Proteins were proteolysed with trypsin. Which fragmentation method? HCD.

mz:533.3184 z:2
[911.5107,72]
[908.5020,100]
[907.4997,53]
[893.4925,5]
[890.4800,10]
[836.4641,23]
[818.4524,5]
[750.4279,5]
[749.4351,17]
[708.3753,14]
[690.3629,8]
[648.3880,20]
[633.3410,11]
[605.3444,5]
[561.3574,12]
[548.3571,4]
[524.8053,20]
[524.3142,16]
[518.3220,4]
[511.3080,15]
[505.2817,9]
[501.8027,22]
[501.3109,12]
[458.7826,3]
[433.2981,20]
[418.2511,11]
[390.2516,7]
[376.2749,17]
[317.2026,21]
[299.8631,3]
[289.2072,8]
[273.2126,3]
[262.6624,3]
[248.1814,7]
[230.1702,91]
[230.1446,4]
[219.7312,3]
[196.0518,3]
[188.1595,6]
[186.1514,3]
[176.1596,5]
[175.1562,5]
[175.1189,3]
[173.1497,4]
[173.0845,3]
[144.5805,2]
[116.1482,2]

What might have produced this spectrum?
(tmt)-STSAGGK(tmt)
How sure: 0.95

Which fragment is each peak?
cleaved tag: 230.1702
a1: 289.2072
b1: 317.2026
y1: 376.2749
a2: 390.2516
b2: 418.2511
y2: 433.2981
b3: 505.2817
prec-H2O++: 524.3142
prec-NH3++: 524.8053
y4: 561.3574
a5: 605.3444
b5: 633.3410
y5: 648.3880
b6: 690.3629
y6: 749.4351

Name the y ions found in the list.
y1, y2, y4, y5 and y6.

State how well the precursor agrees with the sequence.
The calculated m/z equals 533.3189; accordingly, the error equals -0.9 ppm.